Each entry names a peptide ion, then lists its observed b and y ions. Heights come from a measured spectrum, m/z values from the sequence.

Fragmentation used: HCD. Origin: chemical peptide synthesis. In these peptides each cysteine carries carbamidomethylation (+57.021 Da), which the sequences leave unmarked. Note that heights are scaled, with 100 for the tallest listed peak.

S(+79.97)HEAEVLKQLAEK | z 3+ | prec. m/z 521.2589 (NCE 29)
#1 Ion at 147.113, int. 75 "y1"
#2 Ion at 276.155, int. 18 "y2"
#3 Ion at 294.671, int. 4 "y5++"
#4 Ion at 305.065, int. 21 "b2"
#5 Ion at 347.193, int. 25 "y3"
#6 Ion at 358.719, int. 41 "y6++"
#7 Ion at 415.261, int. 31 "y7++"
#8 Ion at 434.107, int. 11 "b3"
#9 Ion at 460.277, int. 40 "y4"
#10 Ion at 464.795, int. 40 "y8++"
#11 Ion at 505.144, int. 7 "b4"
#12 Ion at 529.316, int. 4 "y9++"
#13 Ion at 551.750, int. 5 "b9++"
#14 Ion at 564.835, int. 23 "y10++"
#15 Ion at 588.335, int. 100 "y5"
#16 Ion at 608.292, int. 10 "b10++"
#17 Ion at 629.356, int. 58 "y11++"
#18 Ion at 634.187, int. 38 "b5"
#19 Ion at 716.430, int. 97 "y6"
#20 Ion at 733.255, int. 32 "b6"
#21 Ion at 829.514, int. 32 "y7"
#22 Ion at 846.339, int. 17 "b7"
#23 Ion at 974.434, int. 4 "b8"

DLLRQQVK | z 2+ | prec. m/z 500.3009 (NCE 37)
#1 Ion at 147.113, int. 9 "y1"
#2 Ion at 229.118, int. 20 "b2"
#3 Ion at 329.703, int. 10 "y5++"
#4 Ion at 342.202, int. 4 "b3"
#5 Ion at 386.245, int. 3 "y6++"
#6 Ion at 498.303, int. 4 "b4"
#7 Ion at 658.399, int. 100 "y5"
#8 Ion at 771.484, int. 24 "y6"

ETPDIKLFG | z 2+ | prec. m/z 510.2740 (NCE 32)
#1 Ion at 223.108, int. 13 "y2"
#2 Ion at 231.098, int. 10 "b2"
#3 Ion at 336.192, int. 2 "y3"
#4 Ion at 395.229, int. 100 "y7++"
#5 Ion at 445.753, int. 2 "y8++"
#6 Ion at 464.287, int. 15 "y4"
#7 Ion at 577.371, int. 14 "y5"
#8 Ion at 692.398, int. 17 "y6"
#9 Ion at 789.451, int. 18 "y7"

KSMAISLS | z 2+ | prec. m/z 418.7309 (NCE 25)
#1 Ion at 106.050, int. 70 "y1"
#2 Ion at 216.134, int. 2 "b2"
#3 Ion at 219.134, int. 34 "y2"
#4 Ion at 306.166, int. 16 "y3"
#5 Ion at 309.668, int. 8 "b6++"
#6 Ion at 347.175, int. 5 "b3"
#7 Ion at 366.210, int. 2 "b7++"
#8 Ion at 418.212, int. 19 "b4"
#9 Ion at 531.296, int. 57 "b5"
#10 Ion at 618.328, int. 100 "b6"
#11 Ion at 731.412, int. 68 "b7"

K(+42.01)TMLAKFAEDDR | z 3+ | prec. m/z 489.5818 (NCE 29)
#1 Ion at 175.119, int. 23 "y1"
#2 Ion at 272.160, int. 32 "b2"
#3 Ion at 290.146, int. 65 "y2"
#4 Ion at 358.212, int. 1 "b6++"
#5 Ion at 376.664, int. 7 "y6++"
#6 Ion at 403.201, int. 23 "b3"
#7 Ion at 405.173, int. 16 "y3"
#8 Ion at 431.746, int. 4 "b7++"
#9 Ion at 440.712, int. 22 "y7++"
#10 Ion at 476.230, int. 28 "y8++"
#11 Ion at 516.285, int. 9 "b4"
#12 Ion at 532.772, int. 32 "y9++"
#13 Ion at 534.215, int. 41 "y4"
#14 Ion at 587.322, int. 10 "b5"
#15 Ion at 589.300, int. 5 "b10++"
#16 Ion at 598.292, int. 100 "y10++"
#17 Ion at 605.253, int. 81 "y5"
#18 Ion at 648.816, int. 75 "y11++"
#19 Ion at 715.417, int. 3 "b6"
#20 Ion at 752.321, int. 94 "y6"
#21 Ion at 880.416, int. 22 "y7"
#22 Ion at 951.453, int. 25 "y8"
#23 Ion at 1064.537, int. 8 "y9"

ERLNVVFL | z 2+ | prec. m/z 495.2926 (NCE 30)
#1 Ion at 132.102, int. 18 "y1"
#2 Ion at 279.170, int. 60 "y2"
#3 Ion at 306.677, int. 5 "b5++"
#4 Ion at 356.211, int. 2 "b6++"
#5 Ion at 513.278, int. 10 "b4"
#6 Ion at 612.346, int. 68 "b5"
#7 Ion at 711.415, int. 100 "b6"
#8 Ion at 858.483, int. 26 "b7"